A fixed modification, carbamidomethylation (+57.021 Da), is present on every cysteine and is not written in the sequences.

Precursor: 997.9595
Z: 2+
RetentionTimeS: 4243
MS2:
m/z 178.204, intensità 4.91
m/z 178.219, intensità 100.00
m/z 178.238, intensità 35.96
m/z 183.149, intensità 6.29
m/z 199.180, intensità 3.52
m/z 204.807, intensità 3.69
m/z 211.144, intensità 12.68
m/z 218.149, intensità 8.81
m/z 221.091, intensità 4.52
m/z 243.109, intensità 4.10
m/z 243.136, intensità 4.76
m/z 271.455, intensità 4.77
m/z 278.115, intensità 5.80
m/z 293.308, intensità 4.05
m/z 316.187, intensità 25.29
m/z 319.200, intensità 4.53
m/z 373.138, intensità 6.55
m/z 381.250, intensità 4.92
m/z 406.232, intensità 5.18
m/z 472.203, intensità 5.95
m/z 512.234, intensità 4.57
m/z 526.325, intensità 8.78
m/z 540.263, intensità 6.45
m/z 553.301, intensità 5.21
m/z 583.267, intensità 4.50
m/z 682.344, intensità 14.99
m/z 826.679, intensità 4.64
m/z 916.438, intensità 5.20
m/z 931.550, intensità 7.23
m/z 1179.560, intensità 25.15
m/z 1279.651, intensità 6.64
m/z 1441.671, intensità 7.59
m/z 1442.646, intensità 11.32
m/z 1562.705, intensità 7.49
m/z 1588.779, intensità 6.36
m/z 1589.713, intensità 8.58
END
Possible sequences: {"YGGEFYVPRDEEFSTAK": "near certain, 99%"}
Monoisotopic mass: 1993.9058 Da | Error: -0.7 ppm | Intensity explained: 29% | Residues whose order the peaks leave open: Y6-V7, P8-E11, A16-K17
Peak assignments: y2 218.149 | y3 319.200 | y4 406.232 | y5 553.301 | y6 682.344 | y10 1179.560 | y12 1441.671 | y13 1588.779 | y16++ 916.438 | b2 221.091 | b3 278.115 | b12 1442.646 | b13 1589.713

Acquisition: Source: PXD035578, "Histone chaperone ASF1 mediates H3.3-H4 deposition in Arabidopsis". Organism(s): Arabidopsis thaliana. Sample details: strain: Col-0; method: IP-MS, 140 min gradient, Orbitrap. Digestion was done with trypsin. Tandem mass spectra were obtained by HCD.